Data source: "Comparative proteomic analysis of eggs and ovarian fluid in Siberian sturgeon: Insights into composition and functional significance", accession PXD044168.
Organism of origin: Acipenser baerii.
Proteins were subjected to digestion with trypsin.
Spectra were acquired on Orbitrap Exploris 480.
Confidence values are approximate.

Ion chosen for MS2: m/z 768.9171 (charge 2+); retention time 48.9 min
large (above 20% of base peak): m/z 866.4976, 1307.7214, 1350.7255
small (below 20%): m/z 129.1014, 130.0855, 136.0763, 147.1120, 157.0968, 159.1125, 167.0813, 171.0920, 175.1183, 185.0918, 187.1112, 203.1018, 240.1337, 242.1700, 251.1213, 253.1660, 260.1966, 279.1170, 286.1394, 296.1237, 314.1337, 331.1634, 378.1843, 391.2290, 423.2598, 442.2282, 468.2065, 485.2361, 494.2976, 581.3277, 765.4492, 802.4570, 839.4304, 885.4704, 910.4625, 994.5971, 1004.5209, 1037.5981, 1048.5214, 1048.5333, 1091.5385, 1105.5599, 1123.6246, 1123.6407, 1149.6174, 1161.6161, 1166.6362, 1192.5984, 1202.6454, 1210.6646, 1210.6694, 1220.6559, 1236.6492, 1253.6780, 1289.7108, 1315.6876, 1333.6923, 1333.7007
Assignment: SVPSEK[+43.0058]TLASAYIK
Assignment confidence: 0.90
Alternative assignments: nothing close
PTMs: carbamylation on K6
Formula: C68H113N17O23
Cleavages seen: 12 of 13
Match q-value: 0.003
Measured neutral mass: 1535.820 Da
Fragment assignments:
y12: 1350.73
y8: 866.50
a2: 159.11
y12-NH3: 1333.70
y7: 765.45
y1: 147.11
y5: 581.33
y2: 260.20
b7-NH3^2: 378.18
internal PS: 185.09
imm Y: 136.08
y11-NH3: 1236.65
y1-H2O: 129.10
y11: 1253.68
internal PSE-H2O: 296.12
internal PSE: 314.13
y9: 1037.60
internal PS-CO: 157.10
y3: 423.26
y10-NH3: 1149.62
y10: 1166.64
internal PSEK[+43.0058]: 485.24
y1-NH3: 130.09
internal PS-H2O: 167.08
y4: 494.30
b8: 885.47